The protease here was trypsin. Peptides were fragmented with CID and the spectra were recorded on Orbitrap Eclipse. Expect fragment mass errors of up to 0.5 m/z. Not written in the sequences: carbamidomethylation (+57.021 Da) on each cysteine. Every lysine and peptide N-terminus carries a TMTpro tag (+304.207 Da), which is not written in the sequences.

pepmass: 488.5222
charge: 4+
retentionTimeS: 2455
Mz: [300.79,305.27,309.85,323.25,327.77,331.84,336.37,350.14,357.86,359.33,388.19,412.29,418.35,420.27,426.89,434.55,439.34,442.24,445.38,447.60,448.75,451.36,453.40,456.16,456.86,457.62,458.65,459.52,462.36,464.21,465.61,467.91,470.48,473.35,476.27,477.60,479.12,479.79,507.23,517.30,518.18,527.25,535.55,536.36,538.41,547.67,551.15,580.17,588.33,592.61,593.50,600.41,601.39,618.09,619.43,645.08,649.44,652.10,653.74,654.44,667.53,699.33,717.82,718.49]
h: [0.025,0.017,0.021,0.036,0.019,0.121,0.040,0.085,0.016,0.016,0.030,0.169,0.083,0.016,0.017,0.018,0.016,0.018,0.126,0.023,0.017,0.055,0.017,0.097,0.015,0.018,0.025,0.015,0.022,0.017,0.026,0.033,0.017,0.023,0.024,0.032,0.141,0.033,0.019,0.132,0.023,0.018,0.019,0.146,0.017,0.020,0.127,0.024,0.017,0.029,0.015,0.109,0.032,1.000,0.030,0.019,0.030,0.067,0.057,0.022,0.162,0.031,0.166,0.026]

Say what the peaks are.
{"y1 +K": 451.36, "y5²⁺": 456.16, "y6²⁺ +C": 536.36, "y7²⁺ +Y": 618.09, "y7³⁺": 412.29, "y8²⁺ +V": 667.53, "y8³⁺": 445.38, "y9²⁺ +T": 717.82, "y9³⁺": 479.12, "b1 +L": 418.35, "b2 +V": 517.30, "b3-H2O": 600.41, "b2 isotope": 518.18, "b3-H2O isotope": 601.39}

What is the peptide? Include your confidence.
  LVTVYCEHGHK (almost certain, 99%)